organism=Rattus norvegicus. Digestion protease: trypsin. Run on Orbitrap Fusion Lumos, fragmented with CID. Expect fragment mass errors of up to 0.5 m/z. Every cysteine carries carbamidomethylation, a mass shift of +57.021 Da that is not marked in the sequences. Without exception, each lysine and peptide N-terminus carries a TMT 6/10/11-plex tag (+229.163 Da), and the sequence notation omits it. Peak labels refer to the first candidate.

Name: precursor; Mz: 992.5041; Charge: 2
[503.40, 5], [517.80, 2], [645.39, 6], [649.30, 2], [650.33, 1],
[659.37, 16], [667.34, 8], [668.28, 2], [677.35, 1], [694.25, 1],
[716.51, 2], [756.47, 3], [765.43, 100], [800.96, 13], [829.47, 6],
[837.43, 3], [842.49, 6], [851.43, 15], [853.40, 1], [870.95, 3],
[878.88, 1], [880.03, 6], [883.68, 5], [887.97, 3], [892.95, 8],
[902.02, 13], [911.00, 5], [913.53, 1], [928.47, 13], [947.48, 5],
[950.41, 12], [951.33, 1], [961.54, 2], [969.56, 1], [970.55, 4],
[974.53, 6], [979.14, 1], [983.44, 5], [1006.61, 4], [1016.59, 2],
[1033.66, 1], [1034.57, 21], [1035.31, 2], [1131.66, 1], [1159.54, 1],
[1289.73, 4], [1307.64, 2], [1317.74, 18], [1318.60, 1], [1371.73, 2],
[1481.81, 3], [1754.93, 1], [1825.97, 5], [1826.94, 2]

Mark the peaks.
[(667.34, "y(6)"), (950.41, "y(8) +PW"), (1307.64, "y(9) +K"), (1481.81, "y(11) +SS"), (503.40, "b(3) +GSE"), (677.35, "b(5) +SS"), (1034.57, "b(6) +K"), (1131.66, "b(7) +P"), (1317.74, "b(8) +W"), (765.43, "b(10)^2+ +PD"), (800.96, "b(11)^2+ +A"), (851.43, "b(12)^2+ +T"), (902.02, "b(13)^2+ +T"), (645.39, "y(9)-H2O^2+"), (659.37, "b(5)-H2O"), (1016.59, "b(6)-H2O"), (892.95, "b(13)-H2O^2+"), (1006.61, "a(6)"), (983.44, "precursor-H2O^2+"), (668.28, "y(6) 13C"), (951.33, "y(8) 13C"), (1318.60, "b(8) 13C")]

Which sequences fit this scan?
1) GSESSKPWPDATTY (firm)

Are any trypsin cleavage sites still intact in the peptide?
No missed cleavages.

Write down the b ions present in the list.
b3, b5, b6, b7, b8, b10, b11, b12 and b13.

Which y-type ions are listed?
y6, y8, y9 and y11.